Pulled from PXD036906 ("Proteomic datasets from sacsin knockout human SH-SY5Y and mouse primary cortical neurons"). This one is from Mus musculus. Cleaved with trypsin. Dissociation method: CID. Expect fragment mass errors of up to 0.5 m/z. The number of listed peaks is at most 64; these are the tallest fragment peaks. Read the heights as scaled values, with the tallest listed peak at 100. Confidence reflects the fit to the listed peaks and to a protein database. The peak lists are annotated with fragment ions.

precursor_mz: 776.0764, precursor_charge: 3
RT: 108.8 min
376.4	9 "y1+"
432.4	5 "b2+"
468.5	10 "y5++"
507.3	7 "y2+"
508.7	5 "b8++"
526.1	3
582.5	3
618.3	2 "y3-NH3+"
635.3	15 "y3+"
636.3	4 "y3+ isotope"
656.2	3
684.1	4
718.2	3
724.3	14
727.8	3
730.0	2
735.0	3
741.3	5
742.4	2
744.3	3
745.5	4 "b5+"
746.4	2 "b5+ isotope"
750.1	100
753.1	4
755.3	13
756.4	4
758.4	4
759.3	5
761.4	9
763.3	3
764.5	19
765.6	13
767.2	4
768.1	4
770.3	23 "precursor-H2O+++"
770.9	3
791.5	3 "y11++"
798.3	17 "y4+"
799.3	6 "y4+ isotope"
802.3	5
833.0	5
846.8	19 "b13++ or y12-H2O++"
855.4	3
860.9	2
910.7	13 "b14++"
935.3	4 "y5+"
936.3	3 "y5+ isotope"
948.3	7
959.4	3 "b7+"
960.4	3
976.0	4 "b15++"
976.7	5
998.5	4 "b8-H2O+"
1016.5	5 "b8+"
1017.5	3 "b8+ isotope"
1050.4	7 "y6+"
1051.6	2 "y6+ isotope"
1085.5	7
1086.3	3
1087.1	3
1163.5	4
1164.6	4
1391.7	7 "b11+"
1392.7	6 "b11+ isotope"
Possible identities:
* [TMT6plex]-SDALETLGFLN[Deamidated]HYQMK[TMT6plex] (0.95)
Precursor error: -0.3 ppm
Share of listed intensity explained: 40%
Bonds covered: 10 of 15
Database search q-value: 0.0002
Protein: Heterogeneous nuclear ribonucleoprotein L (Hnrnpl, Q8R081)
Order not fixed by the main ion series: S1-D2, A3-E5, T6-L7, F9-L10